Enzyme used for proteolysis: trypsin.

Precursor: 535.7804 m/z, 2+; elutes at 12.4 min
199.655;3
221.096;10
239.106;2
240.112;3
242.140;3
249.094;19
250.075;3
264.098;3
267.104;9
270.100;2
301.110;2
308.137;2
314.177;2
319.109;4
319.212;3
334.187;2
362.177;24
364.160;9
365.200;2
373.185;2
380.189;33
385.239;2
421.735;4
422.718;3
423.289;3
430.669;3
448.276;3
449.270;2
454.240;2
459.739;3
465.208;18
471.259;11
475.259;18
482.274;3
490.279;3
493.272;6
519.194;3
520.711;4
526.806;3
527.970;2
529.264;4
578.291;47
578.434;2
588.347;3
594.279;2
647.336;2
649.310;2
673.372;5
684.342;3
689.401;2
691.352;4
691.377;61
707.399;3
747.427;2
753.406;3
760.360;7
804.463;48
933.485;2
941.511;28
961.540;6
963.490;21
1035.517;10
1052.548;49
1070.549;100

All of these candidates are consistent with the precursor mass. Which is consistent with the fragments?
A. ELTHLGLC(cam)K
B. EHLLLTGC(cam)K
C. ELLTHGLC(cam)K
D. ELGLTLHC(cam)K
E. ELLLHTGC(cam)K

It is B, EHLLLTGC(cam)K. The b and y ions that match come to 2 for A, 11 for B, 2 for C, 2 for D and 5 for E.

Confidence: confident, 99%
Explained peaks: 364.160 y3, 465.208 y4, 578.291 y5, 691.377 y6, 804.463 y7, 941.511 y8, 471.259 y8(2+), 267.104 b2, 380.189 b3, 493.272 b4, 707.399 b6, 673.372 y6-H2O, 249.094 b2-H2O, 362.177 b3-H2O, 475.259 b4-H2O, 588.347 b5-H2O, 689.401 b6-H2O, 1070.549 p, 385.239 LLTG internal